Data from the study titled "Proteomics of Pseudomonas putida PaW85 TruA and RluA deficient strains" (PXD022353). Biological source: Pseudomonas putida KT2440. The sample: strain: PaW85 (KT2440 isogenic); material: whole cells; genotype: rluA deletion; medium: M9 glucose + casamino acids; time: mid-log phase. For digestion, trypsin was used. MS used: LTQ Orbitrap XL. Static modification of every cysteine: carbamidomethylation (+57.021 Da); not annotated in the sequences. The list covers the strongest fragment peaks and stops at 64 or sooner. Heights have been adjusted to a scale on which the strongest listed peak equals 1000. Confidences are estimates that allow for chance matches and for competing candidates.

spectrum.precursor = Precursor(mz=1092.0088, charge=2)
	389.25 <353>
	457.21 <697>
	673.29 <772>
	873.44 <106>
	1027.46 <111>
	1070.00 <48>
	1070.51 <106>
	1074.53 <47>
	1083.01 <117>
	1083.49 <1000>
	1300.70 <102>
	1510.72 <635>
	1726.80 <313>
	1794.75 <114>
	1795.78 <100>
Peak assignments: 389.25 [y3 +ITR]; 1510.72 [y14]; 1726.80 [y16 +TD]; 457.21 [b4]; 673.29 [b6 +TD]; 1794.75 [b17]; 1083.49 [parent-NH3^2]
Interpretation: RANDTDYGLAAGVCTNDITR
P(correct): 60%
Competing matches: none of these (40%)